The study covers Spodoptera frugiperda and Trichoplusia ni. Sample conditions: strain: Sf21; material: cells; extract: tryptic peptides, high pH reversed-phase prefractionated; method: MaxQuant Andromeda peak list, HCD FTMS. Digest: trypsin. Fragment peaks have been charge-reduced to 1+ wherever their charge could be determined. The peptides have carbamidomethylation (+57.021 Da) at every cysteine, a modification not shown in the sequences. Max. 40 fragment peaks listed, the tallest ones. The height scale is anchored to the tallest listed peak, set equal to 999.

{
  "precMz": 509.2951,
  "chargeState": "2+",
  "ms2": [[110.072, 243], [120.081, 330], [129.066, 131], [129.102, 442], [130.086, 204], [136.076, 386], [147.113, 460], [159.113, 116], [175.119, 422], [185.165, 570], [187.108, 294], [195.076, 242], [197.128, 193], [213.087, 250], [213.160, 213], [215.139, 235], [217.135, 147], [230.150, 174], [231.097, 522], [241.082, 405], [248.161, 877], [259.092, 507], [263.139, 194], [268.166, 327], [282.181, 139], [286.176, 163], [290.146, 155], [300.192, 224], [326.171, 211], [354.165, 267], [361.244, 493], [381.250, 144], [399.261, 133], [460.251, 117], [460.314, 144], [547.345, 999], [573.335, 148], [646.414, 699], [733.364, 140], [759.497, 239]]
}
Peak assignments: 129.102 y_1-H2O; 130.086 y_1-NH3; 147.113 y_1; 159.113 int(VS-CO); 185.165 int(IV-CO); 187.108 int(VS); 197.128 int(IT-H2O); 213.160 int(IV); 215.139 int(IT); 230.150 y_2-H2O; 231.097 a_2; 241.082 b_2-H2O; 248.161 y_2; 259.092 b_2; 268.166 int(VSV-H2O); 282.181 int(IVS-H2O); 286.176 int(VSV); 300.192 int(IVS); 354.165 b_3-H2O; 361.244 y_3; 399.261 int(IVSV); 460.314 y_4; 547.345 y_5; 646.414 y_6; 759.497 y_7
ID: EEIVSVITK [confident]
Modifications: none | Formula: C45H80N10O16 | Precursor mass error: +0.3 ppm | Intensity explained: 73% | Bonds covered: 7 of 8 | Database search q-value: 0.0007 | Neutral mass: 1016.576 Da